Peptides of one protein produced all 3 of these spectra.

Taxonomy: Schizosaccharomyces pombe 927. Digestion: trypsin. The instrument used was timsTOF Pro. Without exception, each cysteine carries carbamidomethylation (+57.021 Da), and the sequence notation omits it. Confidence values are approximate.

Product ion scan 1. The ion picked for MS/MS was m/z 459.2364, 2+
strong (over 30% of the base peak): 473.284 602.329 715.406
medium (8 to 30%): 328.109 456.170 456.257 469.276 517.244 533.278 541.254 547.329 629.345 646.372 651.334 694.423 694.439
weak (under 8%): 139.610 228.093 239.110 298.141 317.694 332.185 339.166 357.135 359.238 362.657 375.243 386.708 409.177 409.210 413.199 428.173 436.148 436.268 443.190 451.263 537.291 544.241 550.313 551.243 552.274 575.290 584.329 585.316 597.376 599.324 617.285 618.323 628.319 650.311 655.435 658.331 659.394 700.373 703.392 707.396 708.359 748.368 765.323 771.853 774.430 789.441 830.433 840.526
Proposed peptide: SDLENIAR (confidence 99%)
Ion assignments: 359.238 y3 +IAR, 473.284 y4 +N, 602.329 y5 +E, 715.406 y6 +L, 830.433 y7 +D, 456.257 y4-NH3, 298.141 b3-H2O

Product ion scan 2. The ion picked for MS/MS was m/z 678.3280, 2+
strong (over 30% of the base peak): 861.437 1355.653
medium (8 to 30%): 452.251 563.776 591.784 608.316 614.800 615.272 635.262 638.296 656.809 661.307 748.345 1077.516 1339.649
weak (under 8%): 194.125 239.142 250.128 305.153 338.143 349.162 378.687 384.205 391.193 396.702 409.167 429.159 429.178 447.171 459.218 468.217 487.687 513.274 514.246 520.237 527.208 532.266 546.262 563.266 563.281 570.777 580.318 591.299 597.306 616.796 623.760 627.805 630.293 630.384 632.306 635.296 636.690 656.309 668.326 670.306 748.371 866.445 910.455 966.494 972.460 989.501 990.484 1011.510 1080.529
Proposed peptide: GATHQLLDESER (confidence 99%)
Ion assignments: 391.193 y3 +SER, 520.237 y4 +E, 635.262 y5 +D, 748.345 y6 +L, 861.437 y7 +L, 989.501 y8 +Q, 563.776 y9²⁺ +H, 608.316 b6, 972.460 y8-NH3, 349.162 b4-H2O, 591.299 b6-NH3, 580.318 a6, 1355.653 p

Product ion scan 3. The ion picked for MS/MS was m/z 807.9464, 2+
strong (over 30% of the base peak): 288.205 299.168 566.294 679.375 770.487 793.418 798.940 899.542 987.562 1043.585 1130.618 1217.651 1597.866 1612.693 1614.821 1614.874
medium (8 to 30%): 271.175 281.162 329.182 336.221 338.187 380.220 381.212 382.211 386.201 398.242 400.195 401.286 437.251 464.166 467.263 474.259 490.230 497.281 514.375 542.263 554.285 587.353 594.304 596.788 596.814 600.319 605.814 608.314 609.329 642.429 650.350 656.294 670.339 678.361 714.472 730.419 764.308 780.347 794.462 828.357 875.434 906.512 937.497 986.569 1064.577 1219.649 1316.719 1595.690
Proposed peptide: QAVVSSGSEGAQLLLR (confidence 99%)
Ion assignments: 288.205 y2 +LR, 401.286 y3 +L, 514.375 y4 +L, 642.429 y5 +Q, 770.487 y7 +GA, 899.542 y8 +E, 986.569 y9 +S, 1043.585 y10 +G, 1130.618 y11 +S, 1217.651 y12 +S, 609.329 y12²⁺, 1316.719 y13 +V, 299.168 b3 +QAV, 398.242 b4 +V, 600.319 y12-H2O²⁺, 650.350 y13-NH3²⁺, 281.162 b3-H2O, 381.212 b4-NH3, 467.263 b5-H2O, 554.285 b6-H2O, 828.357 b9-NH3, 271.175 a3, 798.940 p-H2O²⁺, 1614.874 p

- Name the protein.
  Probable T-complex protein 1 subunit beta (cct2, Q10147).

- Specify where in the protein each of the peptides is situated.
  SDLENIAR (153-160), GATHQLLDESER (373-384), QAVVSSGSEGAQLLLR (497-512).

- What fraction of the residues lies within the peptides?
  7% of the protein: 36 of 527 residues.